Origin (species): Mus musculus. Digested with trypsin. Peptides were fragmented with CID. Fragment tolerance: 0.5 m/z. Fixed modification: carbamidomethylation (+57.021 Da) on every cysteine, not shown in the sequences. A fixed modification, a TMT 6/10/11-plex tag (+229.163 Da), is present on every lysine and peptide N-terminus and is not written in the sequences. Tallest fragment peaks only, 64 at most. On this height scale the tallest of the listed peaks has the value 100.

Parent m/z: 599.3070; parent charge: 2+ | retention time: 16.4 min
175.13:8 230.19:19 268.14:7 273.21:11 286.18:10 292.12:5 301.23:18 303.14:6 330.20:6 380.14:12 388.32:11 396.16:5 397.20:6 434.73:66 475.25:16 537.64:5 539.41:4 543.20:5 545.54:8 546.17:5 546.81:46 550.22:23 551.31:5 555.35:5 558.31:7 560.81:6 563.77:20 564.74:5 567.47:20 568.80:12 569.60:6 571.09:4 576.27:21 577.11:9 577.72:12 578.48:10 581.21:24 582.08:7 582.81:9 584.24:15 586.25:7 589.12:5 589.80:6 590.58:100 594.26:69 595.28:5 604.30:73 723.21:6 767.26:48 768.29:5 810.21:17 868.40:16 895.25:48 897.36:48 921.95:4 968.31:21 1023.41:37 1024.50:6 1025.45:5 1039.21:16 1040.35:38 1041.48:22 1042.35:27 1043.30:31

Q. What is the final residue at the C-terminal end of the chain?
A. Arginine, i.e. R.

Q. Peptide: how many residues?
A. A total of 8 residues.

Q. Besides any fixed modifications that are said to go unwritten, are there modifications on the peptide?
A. No.

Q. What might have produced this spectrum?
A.
1. ASSEYQQR (prob. 0.99)

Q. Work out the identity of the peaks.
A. y1 = 175.13, y2 = 303.14, y4 = 594.26, y5 = 723.21, y6 = 810.21, y7 = 897.36, b1 = 301.23, b2 = 388.32, b3 = 475.25, b4 = 604.30, b5 = 767.26, b6 = 895.25, b7 = 1023.41, y2-17 = 286.18, b4-18 = 586.25, a1 = 273.21, a4 or y4-18 = 576.27, precursor-18^2 = 590.58, y4 isotope = 595.28, b5 isotope = 768.29, b7 isotope = 1024.50

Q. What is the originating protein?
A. Little elongation complex subunit 1 (Ice1, E9Q286), residues 778 to 785.

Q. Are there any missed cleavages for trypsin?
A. There are none.